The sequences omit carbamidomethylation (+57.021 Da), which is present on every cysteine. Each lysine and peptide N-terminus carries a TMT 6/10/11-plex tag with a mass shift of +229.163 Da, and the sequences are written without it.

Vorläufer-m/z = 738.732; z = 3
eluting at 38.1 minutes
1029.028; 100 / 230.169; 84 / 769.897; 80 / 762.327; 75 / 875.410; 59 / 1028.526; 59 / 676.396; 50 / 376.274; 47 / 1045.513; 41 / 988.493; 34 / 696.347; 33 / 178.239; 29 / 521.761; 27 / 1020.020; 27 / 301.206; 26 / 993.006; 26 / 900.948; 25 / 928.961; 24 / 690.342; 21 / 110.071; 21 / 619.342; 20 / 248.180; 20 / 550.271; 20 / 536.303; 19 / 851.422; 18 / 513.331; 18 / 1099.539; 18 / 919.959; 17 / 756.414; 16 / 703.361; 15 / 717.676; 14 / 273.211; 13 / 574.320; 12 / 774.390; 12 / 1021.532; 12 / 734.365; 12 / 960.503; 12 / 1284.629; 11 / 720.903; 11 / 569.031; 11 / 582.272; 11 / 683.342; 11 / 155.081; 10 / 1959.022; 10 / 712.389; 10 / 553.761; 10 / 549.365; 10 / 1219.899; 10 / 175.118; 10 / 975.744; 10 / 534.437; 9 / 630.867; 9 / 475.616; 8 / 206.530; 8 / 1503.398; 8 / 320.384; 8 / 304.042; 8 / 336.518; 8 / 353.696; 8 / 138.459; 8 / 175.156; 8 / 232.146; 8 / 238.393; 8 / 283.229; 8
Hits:
- AICEAYKEDYHK	99%
PTMs: only the fixed ones | Formula: C91[13C]12H159N20[15N]3O28S | Calculated monoisotopic mass: 2213.1759 Da | Intensity explained: 32% | Cleavages seen: 8 of 11 | Protein's organism: Felis catus
Annotation: y1 at 376.274, y2 at 513.331, y3 at 676.396, y8 2+ at 756.414, y10 2+ at 900.948, b1 at 301.206, b3 at 574.320, b4 at 703.361, b8 2+ at 712.389, b9 2+ at 769.897, b10 2+ at 851.422, b11 2+ at 919.959, a1 at 273.211, Imm-H at 110.071, tag ion at 230.169

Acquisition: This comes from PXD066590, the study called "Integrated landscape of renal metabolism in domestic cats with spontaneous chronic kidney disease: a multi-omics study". The sample comes from Felis catus. The sample: material: kidney cortex. Enzymatic digestion was performed using trypsin. The mass spectrometer used for acquisition was Orbitrap Fusion Lumos.